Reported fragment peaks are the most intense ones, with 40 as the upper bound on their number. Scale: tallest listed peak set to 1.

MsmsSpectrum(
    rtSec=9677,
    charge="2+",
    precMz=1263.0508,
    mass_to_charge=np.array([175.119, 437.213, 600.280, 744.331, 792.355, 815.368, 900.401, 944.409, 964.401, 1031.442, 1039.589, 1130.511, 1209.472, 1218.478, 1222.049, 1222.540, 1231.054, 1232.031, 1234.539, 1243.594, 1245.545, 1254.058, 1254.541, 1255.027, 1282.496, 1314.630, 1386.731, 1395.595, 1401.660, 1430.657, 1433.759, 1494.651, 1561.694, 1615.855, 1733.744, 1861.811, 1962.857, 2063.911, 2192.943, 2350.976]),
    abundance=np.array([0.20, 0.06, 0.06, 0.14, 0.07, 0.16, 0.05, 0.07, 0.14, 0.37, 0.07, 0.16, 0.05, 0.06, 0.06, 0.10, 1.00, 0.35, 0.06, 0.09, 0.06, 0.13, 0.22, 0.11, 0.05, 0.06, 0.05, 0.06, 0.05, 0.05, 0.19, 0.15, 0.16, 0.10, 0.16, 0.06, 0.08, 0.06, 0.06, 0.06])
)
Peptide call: (+57.02)-KM(+15.99)ETTQGDC(+57.02)SALVSEAGSYFDR
How sure: 80%
Not ruled out: K(+57.02)M(+15.99)ETTQGDC(+57.02)SALVSEAGSYFDR [10%]
Precursor neutral mass: 2524.087 Da
Identified fragments, taking the likeliest candidate:
- y1, 175.119
- y3, 437.213
- y4, 600.280
- y6, 744.331
- y7, 815.368
- y8, 944.409
- y9, 1031.442
- y10, 1130.511
- y11, 1243.594
- y12, 1314.630
- y13, 1401.660
- y14, 1561.694
- y16, 1733.744
- y17, 1861.811
- y18, 1962.857
- y19, 2063.911
- y20, 2192.943
- b6, 792.355
- b8, 964.401
- b11, 1282.496
- b12, 1395.595
- b13, 1494.651
- b21, 2350.976
- b8-CH4SO, 900.401
- b13-CH4SO, 1430.657
- precursor-CH4SO++, 1231.054
- precursor-NH3++, 1254.541

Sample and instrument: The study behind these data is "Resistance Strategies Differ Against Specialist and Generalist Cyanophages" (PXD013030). Conditions of this sample: organism: Synechococcus; treatment: cyanophage infection. The protein sample was treated with trypsin for digestion. Spectra were acquired by HCD fragmentation; the instrument was Q Exactive.